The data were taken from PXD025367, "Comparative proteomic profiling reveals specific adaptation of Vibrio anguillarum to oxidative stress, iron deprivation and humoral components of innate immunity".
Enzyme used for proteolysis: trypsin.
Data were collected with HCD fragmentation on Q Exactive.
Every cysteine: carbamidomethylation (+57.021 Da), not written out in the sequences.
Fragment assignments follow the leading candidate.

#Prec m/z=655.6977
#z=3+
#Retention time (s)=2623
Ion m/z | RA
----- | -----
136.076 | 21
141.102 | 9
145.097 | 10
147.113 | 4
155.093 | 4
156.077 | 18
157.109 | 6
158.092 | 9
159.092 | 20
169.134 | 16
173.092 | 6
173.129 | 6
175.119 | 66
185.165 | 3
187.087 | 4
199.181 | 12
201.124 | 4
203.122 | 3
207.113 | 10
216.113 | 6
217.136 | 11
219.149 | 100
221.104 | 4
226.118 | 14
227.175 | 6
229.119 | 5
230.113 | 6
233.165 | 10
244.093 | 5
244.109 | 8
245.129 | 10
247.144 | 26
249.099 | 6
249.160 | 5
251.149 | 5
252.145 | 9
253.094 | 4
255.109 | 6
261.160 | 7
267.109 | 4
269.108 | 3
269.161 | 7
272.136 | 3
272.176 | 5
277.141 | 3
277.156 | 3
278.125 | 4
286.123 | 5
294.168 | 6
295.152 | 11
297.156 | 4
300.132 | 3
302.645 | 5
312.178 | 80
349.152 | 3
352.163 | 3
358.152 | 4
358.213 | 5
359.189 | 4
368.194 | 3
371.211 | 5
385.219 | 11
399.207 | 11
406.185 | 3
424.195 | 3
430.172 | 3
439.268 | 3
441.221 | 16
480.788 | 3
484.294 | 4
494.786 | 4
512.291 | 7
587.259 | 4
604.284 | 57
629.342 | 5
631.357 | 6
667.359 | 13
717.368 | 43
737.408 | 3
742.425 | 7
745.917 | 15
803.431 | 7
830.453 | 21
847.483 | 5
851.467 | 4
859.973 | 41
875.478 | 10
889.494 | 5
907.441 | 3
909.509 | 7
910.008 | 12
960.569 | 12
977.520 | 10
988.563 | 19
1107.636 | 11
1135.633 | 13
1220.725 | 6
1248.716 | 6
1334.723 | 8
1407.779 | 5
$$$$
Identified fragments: 136.076 imm. Y, 157.109 y1-18, 158.092 y1-17, 175.119 y1, 199.181 int LI-28, 201.124 int ID-28, 219.149 a2, 227.175 int LI, 229.119 int ID, 233.165 int FL-28, 245.129 int PF, 247.144 b2, 249.099 int EH-18, 249.160 int IY-28, 261.160 int FL, 267.109 int EH, 272.136 int DR, 277.156 int IY, 294.168 y2-18, 295.152 y2-17, 302.645 y4^2+, 312.178 y2, 358.213 int PFL, 359.189 y5^2+, 385.219 int IDR, 424.195 y3-17, 430.172 int YEH, 441.221 y3, 494.786 b8^2+, 587.259 y4-17, 604.284 y4, 631.357 b5, 717.368 y5, 737.408 y11-17^2+, 745.917 y11^2+, 803.431 y12^2+, 830.453 y6, 847.483 a7, 851.467 y13-17^2+, 859.973 y13^2+, 875.478 b7, 909.509 y14^2+, 910.008 y14^2+ isotope, 960.569 a8, 977.520 y7, 988.563 b8, 1107.636 a9, 1135.633 b9, 1220.725 a10, 1248.716 b10, 1334.723 y10
Interpretation: FVIDRPFLFLIYEHR, very high
Molecular formula: C97H141N23O21
Theoretical neutral mass: 1964.0672 Da
Precursor error: +2.0 ppm
Intensity explained: 71%
Backbone bonds with an ion: 13 of 14
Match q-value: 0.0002
Precursor neutral mass: 1964.071 Da